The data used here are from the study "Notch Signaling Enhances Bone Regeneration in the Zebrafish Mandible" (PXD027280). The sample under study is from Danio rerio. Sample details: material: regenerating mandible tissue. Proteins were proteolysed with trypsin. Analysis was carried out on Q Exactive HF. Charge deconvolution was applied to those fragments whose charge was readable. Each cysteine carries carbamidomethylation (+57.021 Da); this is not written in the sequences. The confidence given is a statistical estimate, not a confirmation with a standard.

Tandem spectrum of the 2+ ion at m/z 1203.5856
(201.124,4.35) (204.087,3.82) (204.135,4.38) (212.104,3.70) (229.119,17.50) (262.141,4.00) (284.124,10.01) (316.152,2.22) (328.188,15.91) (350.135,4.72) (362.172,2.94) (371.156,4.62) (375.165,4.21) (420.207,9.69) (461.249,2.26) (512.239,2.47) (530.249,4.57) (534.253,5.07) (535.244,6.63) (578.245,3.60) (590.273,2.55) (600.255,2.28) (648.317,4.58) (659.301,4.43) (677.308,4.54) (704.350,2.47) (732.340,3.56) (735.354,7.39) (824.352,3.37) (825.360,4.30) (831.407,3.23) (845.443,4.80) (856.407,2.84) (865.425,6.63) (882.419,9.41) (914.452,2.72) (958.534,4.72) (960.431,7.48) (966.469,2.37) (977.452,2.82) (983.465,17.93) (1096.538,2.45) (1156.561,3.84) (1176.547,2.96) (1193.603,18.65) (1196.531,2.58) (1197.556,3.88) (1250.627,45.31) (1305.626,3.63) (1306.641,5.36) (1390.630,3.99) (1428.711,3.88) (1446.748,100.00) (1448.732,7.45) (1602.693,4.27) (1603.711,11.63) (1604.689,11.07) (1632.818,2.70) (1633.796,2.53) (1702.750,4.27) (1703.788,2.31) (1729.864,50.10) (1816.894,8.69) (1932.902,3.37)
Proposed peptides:
* VEVFDSPGEPVGPITFSDISEGK (secure, 99%)
Mods: none
Mass error: -3.0 ppm
Explained intensity: 72%
Bonds covered: 16 of 22
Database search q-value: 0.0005
From protein: Titin isoform X1 (ttn.1, A0AC58GHJ4)
Position in protein: 22388-22410
Observed mass: 2405.157 Da
Peaks accounted for: 201.124 -> a2; 204.135 -> y2; 229.119 -> b2; 284.124 -> PGE internal; 316.152 -> y3-NH3; 328.188 -> b3; 350.135 -> FDS internal; 362.172 -> VFD internal; 371.156 -> SPGE internal; 420.207 -> y4; 590.273 -> b5; 648.317 -> y6; 659.301 -> b6-H2O; 677.308 -> b6; 735.354 -> y7; 865.425 -> y17²⁺; 882.419 -> y8; 960.431 -> b9; 966.469 -> y19²⁺; 983.465 -> y9; 1096.538 -> y10; 1156.561 -> b11; 1193.603 -> y11; 1250.627 -> y12; 1428.711 -> y14-H2O; 1446.748 -> y14; 1632.818 -> y16; 1729.864 -> y17; 1816.894 -> y18